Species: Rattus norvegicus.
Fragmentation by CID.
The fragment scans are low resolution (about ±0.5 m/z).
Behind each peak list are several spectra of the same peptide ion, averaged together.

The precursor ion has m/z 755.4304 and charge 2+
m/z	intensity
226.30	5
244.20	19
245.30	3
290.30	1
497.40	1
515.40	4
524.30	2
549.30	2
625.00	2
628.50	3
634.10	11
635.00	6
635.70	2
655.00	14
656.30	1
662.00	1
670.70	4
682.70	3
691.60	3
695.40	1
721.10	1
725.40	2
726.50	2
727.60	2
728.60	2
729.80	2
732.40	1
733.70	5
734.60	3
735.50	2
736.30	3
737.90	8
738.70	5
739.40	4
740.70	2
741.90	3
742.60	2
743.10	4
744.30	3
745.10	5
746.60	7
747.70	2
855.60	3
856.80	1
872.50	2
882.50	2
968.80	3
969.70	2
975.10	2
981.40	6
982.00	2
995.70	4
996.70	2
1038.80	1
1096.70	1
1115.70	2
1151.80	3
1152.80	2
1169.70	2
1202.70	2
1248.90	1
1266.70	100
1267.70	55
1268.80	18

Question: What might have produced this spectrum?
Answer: GLHSFLVQIRDPK, 99%

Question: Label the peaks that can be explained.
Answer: y_2-H2O 226.30, y_2 244.20, y_4 515.40, y_5 628.50, b_11^2 634.10, y_11^2 670.70, y_6-NH3 739.40, prec-H2O^2 746.60, y_7 855.60, b_8 882.50, y_8 968.80, y_8+i 969.70, b_9 995.70, b_9+i 996.70, b_10 1151.80, b_10+i 1152.80, y_10 1202.70, b_11 1266.70, b_11+i 1267.70